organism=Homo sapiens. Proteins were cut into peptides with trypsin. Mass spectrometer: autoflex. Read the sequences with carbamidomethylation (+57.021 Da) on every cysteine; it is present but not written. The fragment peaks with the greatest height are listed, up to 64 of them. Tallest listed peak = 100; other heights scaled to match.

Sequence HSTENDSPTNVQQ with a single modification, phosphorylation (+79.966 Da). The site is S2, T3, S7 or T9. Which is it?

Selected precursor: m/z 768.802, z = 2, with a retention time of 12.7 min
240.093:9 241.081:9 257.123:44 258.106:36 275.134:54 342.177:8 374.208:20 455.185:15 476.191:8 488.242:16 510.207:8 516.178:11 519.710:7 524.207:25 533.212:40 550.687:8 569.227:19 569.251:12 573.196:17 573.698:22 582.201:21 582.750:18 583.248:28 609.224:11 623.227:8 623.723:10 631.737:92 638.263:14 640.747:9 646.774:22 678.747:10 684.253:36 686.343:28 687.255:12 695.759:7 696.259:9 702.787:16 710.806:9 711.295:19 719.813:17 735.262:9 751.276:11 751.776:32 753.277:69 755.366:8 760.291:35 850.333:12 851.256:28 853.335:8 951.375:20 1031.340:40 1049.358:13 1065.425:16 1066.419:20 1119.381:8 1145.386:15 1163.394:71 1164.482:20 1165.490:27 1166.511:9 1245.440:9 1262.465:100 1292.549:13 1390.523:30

S7 bears the modification, and the peptide is HSTENDS(+79.97)PTNVQQ. Placement on S7 fits y(6) at 686.343 and b(7) at 851.256; placement on T9 does not. Modification at S7 explains b(4) at 455.185, b(5) at 569.227 and b(6) at 684.253; modification at T3 does not. It is S7, and not S2, that fits b(4) at 455.185, b(5) at 569.227 and b(6) at 684.253.

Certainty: very strong
Fragment matches:
mz,ion
1262.465,b(11)
631.737,b(11)^2+
1163.394,b(10)
753.277,b(7)-98
275.134,y(2)
257.123,y(2)-18
533.212,b(10)-98^2+
1031.340,b(9)-18
258.106,y(2)-17
684.253,b(6)
760.291,prec-17^2+
1390.523,b(12)
851.256,b(7)
686.343,y(6)
1165.490,b(11)-98 isotope
573.698,b(10)-17^2+
646.774,b(12)-98^2+
582.201,b(10)^2+
374.208,y(3)
1164.482,b(11)-98
951.375,b(9)-98
569.227,b(5)
582.750,b(11)-98^2+
573.196,b(10)-18^2+
719.813,prec-98^2+
1065.425,b(10)-98
488.242,y(4)
1145.386,b(10)-18
455.185,b(4)
1292.549,b(12)-98
1049.358,b(9)
850.333,b(8)-98
687.255,b(12)-17^2+
516.178,b(9)-18^2+
623.723,b(11)-17^2+ isotope
1245.440,b(11)-17
696.259,b(12)^2+ isotope
342.177,int NVQ
853.335,y(7)
623.227,b(11)-17^2+
476.191,b(9)-98^2+
755.366,y(7)-98
695.759,b(12)^2+